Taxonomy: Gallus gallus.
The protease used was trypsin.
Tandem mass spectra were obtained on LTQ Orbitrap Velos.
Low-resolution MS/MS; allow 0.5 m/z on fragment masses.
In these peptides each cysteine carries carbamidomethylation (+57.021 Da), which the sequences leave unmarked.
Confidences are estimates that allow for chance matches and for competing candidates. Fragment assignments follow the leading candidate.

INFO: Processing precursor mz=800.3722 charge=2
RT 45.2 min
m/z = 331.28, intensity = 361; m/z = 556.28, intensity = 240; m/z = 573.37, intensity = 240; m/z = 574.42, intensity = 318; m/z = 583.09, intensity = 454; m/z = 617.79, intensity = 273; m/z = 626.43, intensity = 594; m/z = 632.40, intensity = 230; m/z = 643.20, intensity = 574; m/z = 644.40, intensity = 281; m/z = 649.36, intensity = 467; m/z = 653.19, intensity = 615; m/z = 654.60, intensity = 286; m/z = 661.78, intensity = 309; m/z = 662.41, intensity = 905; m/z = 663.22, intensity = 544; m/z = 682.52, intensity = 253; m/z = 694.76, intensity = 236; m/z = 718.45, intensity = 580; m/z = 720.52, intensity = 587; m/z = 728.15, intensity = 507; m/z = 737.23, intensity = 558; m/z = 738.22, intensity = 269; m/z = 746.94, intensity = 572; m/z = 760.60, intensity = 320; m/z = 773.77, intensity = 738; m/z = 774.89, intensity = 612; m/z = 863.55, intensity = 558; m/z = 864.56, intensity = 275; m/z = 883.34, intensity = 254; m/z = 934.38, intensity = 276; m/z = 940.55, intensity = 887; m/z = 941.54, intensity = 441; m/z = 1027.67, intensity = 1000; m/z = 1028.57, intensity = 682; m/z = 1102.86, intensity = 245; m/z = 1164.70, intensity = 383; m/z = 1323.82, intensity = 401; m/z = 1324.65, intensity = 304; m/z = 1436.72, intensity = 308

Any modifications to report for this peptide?
Negative.

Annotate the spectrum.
[(331.28, "y3+ +ALK"), (649.36, "y6+ +NGF"), (720.52, "y7+ +A"), (883.34, "y8+ +Y"), (940.55, "y9+ +G"), (1027.67, "y10+ +S"), (1164.70, "y11+ +H"), (583.09, "y11++"), (1324.65, "y12+ +C"), (573.37, "b4+"), (556.28, "b4-NH3+"), (934.38, "b8-NH3+"), (1436.72, "b13-NH3+"), (632.40, "y6-NH3+ or a5+"), (941.54, "y9+ M+1"), (1028.57, "y10+ M+1")]

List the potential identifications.
QFCHSGYANGFALK, probability 0.99

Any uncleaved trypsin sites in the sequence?
No missed cleavages.

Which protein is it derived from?
Vitelline membrane outer layer protein 1 (VMO1, P41366), residues 44 to 57.

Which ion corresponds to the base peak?
It is y10+ at m/z 1027.67: the last 10 residues (SGYANGFALK), charge 1+.

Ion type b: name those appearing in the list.
b4.